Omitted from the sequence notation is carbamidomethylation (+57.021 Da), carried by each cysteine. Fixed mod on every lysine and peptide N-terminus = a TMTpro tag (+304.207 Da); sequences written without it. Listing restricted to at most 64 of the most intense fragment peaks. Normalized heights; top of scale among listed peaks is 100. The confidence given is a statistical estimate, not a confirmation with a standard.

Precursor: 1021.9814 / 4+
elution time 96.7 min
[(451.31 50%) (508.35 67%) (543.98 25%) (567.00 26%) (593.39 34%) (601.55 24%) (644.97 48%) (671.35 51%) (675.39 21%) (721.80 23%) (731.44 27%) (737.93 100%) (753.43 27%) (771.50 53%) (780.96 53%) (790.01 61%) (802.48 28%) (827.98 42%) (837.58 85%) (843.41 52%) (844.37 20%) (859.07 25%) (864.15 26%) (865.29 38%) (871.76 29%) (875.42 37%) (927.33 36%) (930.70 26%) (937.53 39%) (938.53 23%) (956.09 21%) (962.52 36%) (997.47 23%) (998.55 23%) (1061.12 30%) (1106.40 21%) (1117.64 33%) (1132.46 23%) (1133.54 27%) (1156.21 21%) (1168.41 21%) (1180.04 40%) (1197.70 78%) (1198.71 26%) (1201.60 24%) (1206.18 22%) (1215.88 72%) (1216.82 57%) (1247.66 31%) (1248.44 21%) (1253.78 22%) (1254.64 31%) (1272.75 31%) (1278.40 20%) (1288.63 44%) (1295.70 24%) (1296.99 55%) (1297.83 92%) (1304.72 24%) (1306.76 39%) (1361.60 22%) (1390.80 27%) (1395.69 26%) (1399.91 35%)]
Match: VVDIACGSGDAQTLCLTDDDTVWSWGDGDYGK
Confidence in the match: 0.99
Modifications: only the fixed ones; Formula: C163[13C]14H268N40[15N]4O62S2; Mass error: +0.0 ppm; Bond coverage: 16 of 31; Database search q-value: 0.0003; Taxon: Homo sapiens; Observed mass: 4083.896 Da
Ion assignments: y1 at 451.31; y2 at 508.35; y8++ at 601.55; y9++ at 644.97; y3 at 671.35; b11++ at 675.39; b4 at 731.44; y10++ at 737.93; b5 at 802.48; y5 at 843.41; y5 13C at 844.37; b6 at 962.52; y7-H2O at 997.47; y16++ at 1061.12; y17++ at 1117.64; y18++ at 1197.70; y8 at 1201.60; b20++ at 1206.18; b21-H2O++ at 1247.66; y9 at 1288.63; y20-H2O++ at 1295.70; y20++ at 1304.72

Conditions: The sample material stems from Homo sapiens. Proteins were proteolysed with trypsin. Spectra were acquired by CID fragmentation; the instrument was Orbitrap Eclipse. Expect fragment mass errors of up to 0.5 m/z.